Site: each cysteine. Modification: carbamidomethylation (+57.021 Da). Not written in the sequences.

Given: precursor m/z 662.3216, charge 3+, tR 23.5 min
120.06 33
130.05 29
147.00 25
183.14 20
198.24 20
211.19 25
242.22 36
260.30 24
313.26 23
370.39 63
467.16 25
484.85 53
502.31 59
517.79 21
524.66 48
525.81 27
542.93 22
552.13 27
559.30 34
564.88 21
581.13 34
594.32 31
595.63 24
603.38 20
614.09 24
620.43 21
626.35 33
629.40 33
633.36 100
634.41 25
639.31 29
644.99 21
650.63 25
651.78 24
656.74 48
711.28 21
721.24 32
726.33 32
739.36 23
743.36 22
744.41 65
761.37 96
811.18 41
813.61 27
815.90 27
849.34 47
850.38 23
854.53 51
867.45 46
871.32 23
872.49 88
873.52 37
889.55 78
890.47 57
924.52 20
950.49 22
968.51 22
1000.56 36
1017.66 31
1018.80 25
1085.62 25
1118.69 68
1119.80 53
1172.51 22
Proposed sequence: PTGGPGGGGTQTQQQMNQLK
Est. probability: 99%
Modified residues: none; Theoretical neutral mass: 1983.9432 Da; Precursor error: -0.1 ppm; Share of listed intensity explained: 51%; Protein's organism: Homo sapiens
Peaks accounted for: 130.05 is y1-NH3, 147.00 is y1, 242.22 is y2-H2O, 260.30 is y2, 313.26 is b4, 370.39 is b10^2, 467.16 is b6, 484.85 is b12^2, 502.31 is y4, 581.13 is b8, 620.43 is b9-H2O, 633.36 is y5, 634.41 is y5 isotope, 656.74 is precursor-H2O^3, 739.36 is b10, 743.36 is y6-H2O, 761.37 is y6, 854.53 is b18-H2O^2, 867.45 is b11, 889.55 is y7, 890.47 is y7 isotope, 950.49 is b12-H2O, 968.51 is b12, 1017.66 is y8, 1018.80 is y8 isotope, 1118.69 is y9, 1119.80 is y9 isotope

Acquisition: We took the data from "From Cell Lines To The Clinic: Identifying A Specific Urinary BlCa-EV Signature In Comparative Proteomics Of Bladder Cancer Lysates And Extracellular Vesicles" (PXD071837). The material is from Homo sapiens. The proteins underwent trypsin digestion. Fragmentation: HCD; instrument: Orbitrap Eclipse. The fragment scans are low resolution (about ±0.5 m/z).